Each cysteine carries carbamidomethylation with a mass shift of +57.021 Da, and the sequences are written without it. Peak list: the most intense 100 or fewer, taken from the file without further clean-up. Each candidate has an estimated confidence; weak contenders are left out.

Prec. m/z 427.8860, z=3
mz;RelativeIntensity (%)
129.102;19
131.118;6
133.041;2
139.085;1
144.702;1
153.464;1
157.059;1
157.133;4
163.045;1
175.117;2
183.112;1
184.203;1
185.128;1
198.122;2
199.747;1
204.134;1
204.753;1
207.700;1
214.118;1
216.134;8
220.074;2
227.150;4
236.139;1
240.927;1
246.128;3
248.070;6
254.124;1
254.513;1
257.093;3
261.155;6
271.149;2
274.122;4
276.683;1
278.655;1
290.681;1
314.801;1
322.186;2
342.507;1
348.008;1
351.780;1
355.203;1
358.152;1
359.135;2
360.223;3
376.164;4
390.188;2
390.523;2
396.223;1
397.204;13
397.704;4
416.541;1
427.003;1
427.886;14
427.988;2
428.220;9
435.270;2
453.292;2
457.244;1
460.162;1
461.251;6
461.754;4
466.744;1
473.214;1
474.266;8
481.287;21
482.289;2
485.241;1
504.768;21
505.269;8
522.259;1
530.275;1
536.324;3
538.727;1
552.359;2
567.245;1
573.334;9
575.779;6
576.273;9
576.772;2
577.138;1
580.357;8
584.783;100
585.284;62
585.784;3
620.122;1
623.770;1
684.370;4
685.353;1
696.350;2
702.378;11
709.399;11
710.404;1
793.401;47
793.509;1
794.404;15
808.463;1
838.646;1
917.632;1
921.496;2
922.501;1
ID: ICSKPCTIFR [99%]
Chemical formula: C55H92N16O15S2
Mass error: -0.6 ppm
Cleavages seen: 9 of 9
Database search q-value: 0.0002
From protein: Pre-mRNA-splicing factor cwf5 (cwf5, O59800)
Protein positions: 46-55
Taxon: Schizosaccharomyces pombe
Neutral mass: 1280.636 Da
Order not fixed by the main ion series: none
Peaks accounted for: {"584.783": "y9 2+", "585.284": "y9 2+ M+1", "793.401": "y6", "504.768": "y8 2+", "794.404": "y6 M+1", "427.886": "prec 3+", "397.204": "y6 2+", "576.273": "y9-NH3 2+", "428.220": "prec 3+ M+1", "505.269": "y8 2+ M+1", "216.134": "internal-SK", "248.070": "internal-CS", "461.251": "y7 2+", "575.779": "y9-H2O 2+", "397.704": "y6 2+ M+1", "274.122": "b2", "376.164": "internal-CSK", "461.754": "y7 2+ M+1", "246.128": "a2", "536.324": "y4", "585.784": "y9 2+ M+2", "220.074": "internal-CS-CO", "175.117": "y1", "921.496": "y7", "696.350": "y5", "198.122": "internal-SK-H2O", "322.186": "y2", "133.041": "imm(C(cam))", "576.772": "y9-NH3 2+ M+1", "390.188": "y9 3+", "390.523": "y9 3+ M+1", "359.135": "internal-PCT", "435.270": "y3", "922.501": "y7 M+1", "358.152": "internal-CSK-H2O", "473.214": "internal-CSKP"}

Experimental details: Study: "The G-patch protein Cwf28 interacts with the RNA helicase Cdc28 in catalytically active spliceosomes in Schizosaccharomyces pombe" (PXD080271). The biological material was derived from Schizosaccharomyces pombe. Experimental condition: strain: h- cwf28-TAP::KanMX4; genotype: Cwf28 C-terminally TAP-tagged; material: tandem affinity purification eluate from cells; treatment: bait: Cwf28-TAP; medium: YE + 5S, 32 °C; extract: tandem affinity purification, tryptic digest. Protease used: trypsin. The mass spectrometer used was LTQ Orbitrap Elite, with HCD as the fragmentation method.